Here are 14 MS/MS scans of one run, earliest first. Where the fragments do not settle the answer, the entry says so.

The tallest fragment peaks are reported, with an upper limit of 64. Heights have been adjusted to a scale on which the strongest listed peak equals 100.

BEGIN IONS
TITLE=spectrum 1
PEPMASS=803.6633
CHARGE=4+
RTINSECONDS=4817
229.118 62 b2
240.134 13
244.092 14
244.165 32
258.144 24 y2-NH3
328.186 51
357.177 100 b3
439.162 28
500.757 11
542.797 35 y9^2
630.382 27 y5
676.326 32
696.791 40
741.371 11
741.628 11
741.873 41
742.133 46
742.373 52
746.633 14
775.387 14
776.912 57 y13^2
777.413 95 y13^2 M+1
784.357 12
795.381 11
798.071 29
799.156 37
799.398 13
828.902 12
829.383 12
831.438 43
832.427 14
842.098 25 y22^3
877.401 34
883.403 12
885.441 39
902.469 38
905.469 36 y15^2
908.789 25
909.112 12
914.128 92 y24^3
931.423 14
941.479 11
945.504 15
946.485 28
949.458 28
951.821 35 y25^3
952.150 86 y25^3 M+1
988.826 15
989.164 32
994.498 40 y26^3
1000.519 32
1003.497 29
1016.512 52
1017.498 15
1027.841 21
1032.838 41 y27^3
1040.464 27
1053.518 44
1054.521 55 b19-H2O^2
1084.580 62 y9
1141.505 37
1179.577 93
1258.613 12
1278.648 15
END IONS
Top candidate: LDQISESGRDLADEKPENKPEIDELLQK at M+2 (very likely, 90%)
Monoisotopic mass: 3208.6099 Da
Explained intensity: 41%
Backbone bonds with an ion: 9 of 27
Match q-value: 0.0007
From protein: Spectrin beta chain (NEMVEDRAFT_v1g165235, A7S1C0)

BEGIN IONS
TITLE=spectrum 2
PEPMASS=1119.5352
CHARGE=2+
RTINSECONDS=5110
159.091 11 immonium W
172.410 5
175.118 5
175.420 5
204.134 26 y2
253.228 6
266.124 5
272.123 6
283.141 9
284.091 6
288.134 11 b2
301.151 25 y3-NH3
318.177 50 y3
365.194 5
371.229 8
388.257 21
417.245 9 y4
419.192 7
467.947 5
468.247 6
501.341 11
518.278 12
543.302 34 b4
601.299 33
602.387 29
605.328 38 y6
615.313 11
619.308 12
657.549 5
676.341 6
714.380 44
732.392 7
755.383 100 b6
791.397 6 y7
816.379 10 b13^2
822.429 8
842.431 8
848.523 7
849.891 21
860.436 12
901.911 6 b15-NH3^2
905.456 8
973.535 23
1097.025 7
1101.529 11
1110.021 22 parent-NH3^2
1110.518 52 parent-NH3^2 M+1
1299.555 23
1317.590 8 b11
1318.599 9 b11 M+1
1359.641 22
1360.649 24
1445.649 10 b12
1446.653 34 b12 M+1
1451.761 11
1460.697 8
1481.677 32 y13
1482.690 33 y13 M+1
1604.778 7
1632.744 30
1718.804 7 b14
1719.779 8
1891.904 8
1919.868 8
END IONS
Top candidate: TWVRPDGPTFC(cam)QWSTVNGK at M+2 (likely, 80%) or TWVRPDGPTFC(cam)Q(deam)WSTVNGK at M+1 (long shot, 15%)
From protein: cystathionine beta-synthase (NEMVEDRAFT_v1g165248, A7S1D2)

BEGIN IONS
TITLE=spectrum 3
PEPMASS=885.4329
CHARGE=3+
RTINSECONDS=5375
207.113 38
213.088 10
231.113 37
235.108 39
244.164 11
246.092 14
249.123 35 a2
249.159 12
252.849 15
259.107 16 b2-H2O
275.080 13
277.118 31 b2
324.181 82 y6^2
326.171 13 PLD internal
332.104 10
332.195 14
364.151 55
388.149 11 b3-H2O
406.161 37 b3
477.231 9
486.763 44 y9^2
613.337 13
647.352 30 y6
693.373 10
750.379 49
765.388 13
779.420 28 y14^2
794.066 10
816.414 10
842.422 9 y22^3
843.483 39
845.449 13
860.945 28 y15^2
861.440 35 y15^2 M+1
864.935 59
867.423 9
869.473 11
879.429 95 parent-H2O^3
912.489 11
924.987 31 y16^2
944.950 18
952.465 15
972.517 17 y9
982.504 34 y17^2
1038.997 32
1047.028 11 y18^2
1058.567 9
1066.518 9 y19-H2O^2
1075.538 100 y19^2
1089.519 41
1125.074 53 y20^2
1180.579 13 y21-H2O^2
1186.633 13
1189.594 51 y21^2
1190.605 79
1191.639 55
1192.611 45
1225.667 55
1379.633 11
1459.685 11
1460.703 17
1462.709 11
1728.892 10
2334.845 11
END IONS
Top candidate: EFEVGEDKYTIEEIPLDS(fo)GATRK (long shot, 25%) or EFEVGEDKYTIEEIPLDSGAT(fo)RK (long shot, 10%)

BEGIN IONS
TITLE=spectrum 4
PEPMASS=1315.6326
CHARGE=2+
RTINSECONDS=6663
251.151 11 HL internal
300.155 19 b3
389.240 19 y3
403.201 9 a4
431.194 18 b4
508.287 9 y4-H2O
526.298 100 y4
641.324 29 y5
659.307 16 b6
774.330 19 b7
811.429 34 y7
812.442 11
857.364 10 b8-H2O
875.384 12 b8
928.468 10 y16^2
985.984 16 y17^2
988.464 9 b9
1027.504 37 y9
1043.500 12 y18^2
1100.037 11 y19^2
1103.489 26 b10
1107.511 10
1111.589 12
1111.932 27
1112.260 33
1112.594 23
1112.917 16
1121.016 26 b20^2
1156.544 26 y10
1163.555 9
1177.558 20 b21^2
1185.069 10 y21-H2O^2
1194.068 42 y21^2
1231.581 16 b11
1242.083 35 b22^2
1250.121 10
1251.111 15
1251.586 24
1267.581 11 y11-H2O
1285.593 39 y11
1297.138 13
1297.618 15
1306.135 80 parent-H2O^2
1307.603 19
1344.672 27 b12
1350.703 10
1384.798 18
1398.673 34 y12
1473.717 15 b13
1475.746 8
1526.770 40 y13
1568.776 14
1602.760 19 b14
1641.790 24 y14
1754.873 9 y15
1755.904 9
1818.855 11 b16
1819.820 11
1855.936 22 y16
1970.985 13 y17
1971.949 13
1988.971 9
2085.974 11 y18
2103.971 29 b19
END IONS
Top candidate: IEGMLDDTLDKIEESEGIDHLEK at M+1 (near certain, 99%)
Monoisotopic mass: 2628.2476 Da
Explained intensity: 75%
Backbone bonds with an ion: 19 of 22
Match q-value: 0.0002
From protein: Importin subunit alpha (NEMVEDRAFT_v1g195115, A7T055)

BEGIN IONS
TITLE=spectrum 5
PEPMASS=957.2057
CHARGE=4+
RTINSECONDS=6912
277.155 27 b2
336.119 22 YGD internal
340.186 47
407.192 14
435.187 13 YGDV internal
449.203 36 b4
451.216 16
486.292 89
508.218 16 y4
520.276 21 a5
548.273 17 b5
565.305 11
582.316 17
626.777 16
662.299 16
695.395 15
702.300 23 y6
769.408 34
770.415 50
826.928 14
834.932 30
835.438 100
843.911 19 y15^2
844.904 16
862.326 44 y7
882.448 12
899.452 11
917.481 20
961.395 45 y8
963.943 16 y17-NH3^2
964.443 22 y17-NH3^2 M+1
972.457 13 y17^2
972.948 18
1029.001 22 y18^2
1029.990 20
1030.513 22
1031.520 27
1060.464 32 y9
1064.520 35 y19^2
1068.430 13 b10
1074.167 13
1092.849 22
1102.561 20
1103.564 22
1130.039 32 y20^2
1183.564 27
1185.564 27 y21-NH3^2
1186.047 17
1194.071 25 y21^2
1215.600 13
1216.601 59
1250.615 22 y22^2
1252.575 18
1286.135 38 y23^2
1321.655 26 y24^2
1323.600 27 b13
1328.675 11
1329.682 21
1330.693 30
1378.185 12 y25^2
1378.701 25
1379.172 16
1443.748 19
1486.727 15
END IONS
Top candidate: LYGDVGSC(cam)SELAALQMAIQEGKVENVVVC(cam)GHSNC(cam)K at M+3 (near certain, 99%)
Monoisotopic mass: 3821.7845 Da
Explained intensity: 40%
Backbone bonds with an ion: 18 of 34
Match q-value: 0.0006
From protein: Carbonic anhydrase (NEMVEDRAFT_v1g186479, A7S717)

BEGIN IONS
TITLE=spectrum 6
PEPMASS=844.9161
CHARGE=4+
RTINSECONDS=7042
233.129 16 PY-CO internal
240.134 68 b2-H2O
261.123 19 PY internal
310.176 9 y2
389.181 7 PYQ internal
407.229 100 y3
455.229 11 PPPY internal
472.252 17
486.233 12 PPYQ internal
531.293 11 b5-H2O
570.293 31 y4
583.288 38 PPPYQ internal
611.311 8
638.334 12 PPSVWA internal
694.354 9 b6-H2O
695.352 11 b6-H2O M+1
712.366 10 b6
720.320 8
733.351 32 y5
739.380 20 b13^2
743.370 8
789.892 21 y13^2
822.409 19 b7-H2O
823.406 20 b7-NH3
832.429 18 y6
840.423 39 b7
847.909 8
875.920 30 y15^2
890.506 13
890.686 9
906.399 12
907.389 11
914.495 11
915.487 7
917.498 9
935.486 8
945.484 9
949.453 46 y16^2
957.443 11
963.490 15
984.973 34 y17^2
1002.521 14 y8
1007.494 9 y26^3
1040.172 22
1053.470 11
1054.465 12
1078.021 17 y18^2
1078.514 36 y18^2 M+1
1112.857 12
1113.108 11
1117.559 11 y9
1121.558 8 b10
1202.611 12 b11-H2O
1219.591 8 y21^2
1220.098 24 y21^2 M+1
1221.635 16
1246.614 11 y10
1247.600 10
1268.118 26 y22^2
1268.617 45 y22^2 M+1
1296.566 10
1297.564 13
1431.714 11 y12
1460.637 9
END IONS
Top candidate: EKPPPYQPPSVWAFGDFGKEDGLVYYPYK at M+2 (near certain, 99%)
Monoisotopic mass: 3373.6336 Da
Explained intensity: 75%
Backbone bonds with an ion: 19 of 28
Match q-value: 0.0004
From protein: Uncharacterized protein (NEMVEDRAFT_v1g245614, A7SJ78)

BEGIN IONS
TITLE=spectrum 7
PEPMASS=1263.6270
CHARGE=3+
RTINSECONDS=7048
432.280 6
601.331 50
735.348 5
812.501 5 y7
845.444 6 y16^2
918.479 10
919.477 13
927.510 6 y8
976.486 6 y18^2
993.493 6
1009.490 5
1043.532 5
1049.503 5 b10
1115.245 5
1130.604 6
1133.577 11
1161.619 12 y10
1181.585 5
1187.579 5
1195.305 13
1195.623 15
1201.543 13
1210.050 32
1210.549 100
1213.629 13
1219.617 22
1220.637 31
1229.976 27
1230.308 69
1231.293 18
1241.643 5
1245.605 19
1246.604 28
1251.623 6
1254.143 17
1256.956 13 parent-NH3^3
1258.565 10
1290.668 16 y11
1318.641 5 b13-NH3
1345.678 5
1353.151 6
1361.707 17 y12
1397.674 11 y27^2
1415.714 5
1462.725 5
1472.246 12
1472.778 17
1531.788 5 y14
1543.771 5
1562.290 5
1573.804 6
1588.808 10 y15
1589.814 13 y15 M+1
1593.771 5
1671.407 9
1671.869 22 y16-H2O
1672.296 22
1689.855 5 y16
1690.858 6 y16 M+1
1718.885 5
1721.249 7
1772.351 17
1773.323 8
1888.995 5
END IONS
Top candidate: LNGSYESLKGGQTGEALEDFTGGLAESFDLNKNVPK at M+3 (toss-up, 55%) or LN(deam)GSYESLKGGQTGEALEDFTGGLAESFDLNKNVPK at M+2 (long shot, 35%)
From protein: Uncharacterized protein (NEMVEDRAFT_v1g243450, A7S7W7)

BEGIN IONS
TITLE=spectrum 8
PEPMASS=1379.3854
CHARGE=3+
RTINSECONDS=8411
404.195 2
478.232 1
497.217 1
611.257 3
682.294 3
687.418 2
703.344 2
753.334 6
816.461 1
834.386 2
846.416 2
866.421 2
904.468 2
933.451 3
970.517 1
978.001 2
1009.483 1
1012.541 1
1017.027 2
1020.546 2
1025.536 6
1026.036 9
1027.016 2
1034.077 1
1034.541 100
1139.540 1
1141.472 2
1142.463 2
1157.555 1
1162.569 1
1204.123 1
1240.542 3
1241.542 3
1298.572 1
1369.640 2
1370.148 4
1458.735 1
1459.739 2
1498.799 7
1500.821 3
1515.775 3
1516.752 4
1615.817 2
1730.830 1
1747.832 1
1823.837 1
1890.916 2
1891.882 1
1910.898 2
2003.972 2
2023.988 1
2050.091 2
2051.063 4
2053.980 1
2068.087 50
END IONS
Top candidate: no peptide assigned

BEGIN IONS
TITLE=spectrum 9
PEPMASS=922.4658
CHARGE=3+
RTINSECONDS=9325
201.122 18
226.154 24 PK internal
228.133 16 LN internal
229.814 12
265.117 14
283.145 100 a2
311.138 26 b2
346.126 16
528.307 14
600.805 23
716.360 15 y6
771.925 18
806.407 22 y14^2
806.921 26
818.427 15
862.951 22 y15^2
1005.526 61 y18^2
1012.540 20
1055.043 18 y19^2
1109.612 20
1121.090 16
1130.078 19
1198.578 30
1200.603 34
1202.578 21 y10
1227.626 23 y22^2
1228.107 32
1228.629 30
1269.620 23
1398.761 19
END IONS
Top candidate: YFTDEVGIDLPKAIEDELNALENR at M+1 (very likely, 90%)
Monoisotopic mass: 2763.3603 Da
Explained intensity: 47%
Backbone bonds with an ion: 7 of 23
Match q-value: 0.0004
From protein: phosphoenolpyruvate carboxykinase (GTP) (NEMVEDRAFT_v1g166166, A7S416)

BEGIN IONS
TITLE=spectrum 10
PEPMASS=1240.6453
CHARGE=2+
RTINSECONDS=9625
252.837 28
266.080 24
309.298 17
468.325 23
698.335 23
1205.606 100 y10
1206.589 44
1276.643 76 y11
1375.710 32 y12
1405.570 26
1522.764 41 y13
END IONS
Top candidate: LTC(cam)IDLLQFVAPSEEFIENIK at M+1 (toss-up, 60%)

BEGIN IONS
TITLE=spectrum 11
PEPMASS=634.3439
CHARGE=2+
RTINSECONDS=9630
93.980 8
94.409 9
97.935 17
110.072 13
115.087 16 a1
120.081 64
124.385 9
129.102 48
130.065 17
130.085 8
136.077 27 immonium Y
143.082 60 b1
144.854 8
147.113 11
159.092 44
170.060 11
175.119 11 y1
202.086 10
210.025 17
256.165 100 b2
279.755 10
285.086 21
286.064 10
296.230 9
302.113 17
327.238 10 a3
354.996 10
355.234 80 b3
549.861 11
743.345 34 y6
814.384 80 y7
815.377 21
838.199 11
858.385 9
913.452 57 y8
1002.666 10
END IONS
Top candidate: (carb)-VIVVAYANYGR (very likely, 90%)
Monoisotopic mass: 1266.6721 Da
Explained intensity: 52%
Backbone bonds with an ion: 6 of 10
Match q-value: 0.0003

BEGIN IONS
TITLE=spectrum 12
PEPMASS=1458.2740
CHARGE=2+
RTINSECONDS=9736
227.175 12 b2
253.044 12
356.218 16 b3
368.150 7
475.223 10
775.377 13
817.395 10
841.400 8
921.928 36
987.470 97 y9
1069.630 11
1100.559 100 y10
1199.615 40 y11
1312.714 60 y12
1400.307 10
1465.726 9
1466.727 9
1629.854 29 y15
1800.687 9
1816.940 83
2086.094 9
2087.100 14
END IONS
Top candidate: LLELPYVDTQLSMVLVLPDETEGLAR at M+1 (very likely, 85%)
Monoisotopic mass: 2913.5409 Da
Explained intensity: 58%
Backbone bonds with an ion: 7 of 25
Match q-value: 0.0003
From protein: Serpin domain-containing protein (NEMVEDRAFT_v1g122048, A7SKW7)

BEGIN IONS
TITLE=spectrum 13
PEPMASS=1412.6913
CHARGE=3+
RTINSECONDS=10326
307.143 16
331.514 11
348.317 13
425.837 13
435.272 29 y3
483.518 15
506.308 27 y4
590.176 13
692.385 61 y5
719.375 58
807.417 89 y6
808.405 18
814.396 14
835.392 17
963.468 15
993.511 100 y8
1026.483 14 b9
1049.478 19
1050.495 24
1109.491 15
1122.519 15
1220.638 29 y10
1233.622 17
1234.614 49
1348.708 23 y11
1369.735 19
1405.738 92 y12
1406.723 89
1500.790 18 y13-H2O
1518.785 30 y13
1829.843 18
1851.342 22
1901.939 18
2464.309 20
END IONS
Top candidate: GYALVEYETFKEAQSALEALN(deam)GAEMLGQNISVDWAFIR at M+1 (likely, 75%) or GYALVEYETFKEAQ(deam)SALEALNGAEMLGQNISVDWAFIR at M+1 (long shot, 10%)

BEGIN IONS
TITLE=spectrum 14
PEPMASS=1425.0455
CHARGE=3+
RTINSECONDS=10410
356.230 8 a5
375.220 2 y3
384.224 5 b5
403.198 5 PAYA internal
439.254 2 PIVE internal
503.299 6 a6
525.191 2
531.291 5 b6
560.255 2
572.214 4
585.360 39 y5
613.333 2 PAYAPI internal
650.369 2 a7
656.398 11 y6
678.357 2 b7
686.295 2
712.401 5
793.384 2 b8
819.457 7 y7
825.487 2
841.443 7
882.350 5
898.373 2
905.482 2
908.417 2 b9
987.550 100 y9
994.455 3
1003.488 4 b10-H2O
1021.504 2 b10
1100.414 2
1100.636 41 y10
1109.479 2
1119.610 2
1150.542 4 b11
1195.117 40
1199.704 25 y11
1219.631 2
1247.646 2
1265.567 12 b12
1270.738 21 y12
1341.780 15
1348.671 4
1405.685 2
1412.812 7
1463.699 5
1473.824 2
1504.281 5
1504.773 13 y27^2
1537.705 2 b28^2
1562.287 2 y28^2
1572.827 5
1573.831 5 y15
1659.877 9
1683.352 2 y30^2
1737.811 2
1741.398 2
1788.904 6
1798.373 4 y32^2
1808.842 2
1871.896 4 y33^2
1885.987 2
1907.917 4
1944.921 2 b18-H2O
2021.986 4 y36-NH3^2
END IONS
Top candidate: GVGGIFFDDLEDPTEEKLFNFLESCAEAVIPAYAPIVEK (very likely, 90%)
Monoisotopic mass: 4272.0864 Da
Explained intensity: 69%
Backbone bonds with an ion: 17 of 38
From protein: coproporphyrinogen oxidase (NEMVEDRAFT_v1g229388, A7S4S5)

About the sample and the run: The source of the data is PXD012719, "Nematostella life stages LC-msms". Material from Nematostella vectensis was analysed. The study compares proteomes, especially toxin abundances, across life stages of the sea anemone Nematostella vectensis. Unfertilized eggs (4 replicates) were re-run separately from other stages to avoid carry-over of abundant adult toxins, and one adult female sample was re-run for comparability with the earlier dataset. The proteins underwent trypsin digestion. These are HCD spectra acquired on Q Exactive.